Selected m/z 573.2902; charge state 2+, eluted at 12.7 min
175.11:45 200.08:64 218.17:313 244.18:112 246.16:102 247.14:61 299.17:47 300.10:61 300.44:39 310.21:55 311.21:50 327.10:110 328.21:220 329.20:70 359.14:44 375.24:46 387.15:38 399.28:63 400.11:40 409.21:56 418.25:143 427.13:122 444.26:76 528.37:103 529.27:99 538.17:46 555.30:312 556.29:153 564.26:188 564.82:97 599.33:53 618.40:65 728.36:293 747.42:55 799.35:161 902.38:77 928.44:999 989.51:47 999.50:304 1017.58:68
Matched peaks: 200.08: y2-H2O; 218.17: y2; 399.28: b3; 418.25: y4; 528.37: b4; 564.26: precursor-H2O++; 599.33: b5; 618.40: y6; 728.36: b6; 747.42: y7; 799.35: b7; 928.44: b8; 989.51: y9; 999.50: b9
Candidate: RIEEAEAEAK - near certain, 99%
Molecular formula: C47H80N14O19; Precursor mass error: -5.7 ppm; Intensity explained: 56%; Cleavages seen: 8 of 9; Protein: Uncharacterized protein (AB1Y20_023197, A0AB34JER7); Protein positions: 923-932; Organism: Prymnesium parvum

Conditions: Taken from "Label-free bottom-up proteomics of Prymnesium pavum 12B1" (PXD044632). Taxonomy: Prymnesium parvum. Recorded for this sample: strain: 12B1; material: lyophilized cell pellet; extract: tryptic peptides (urea/SDS lysate). Proteins were proteolysed with trypsin. These are CID spectra acquired on Orbitrap Fusion. Fragment m/z values are accurate only to about 0.5.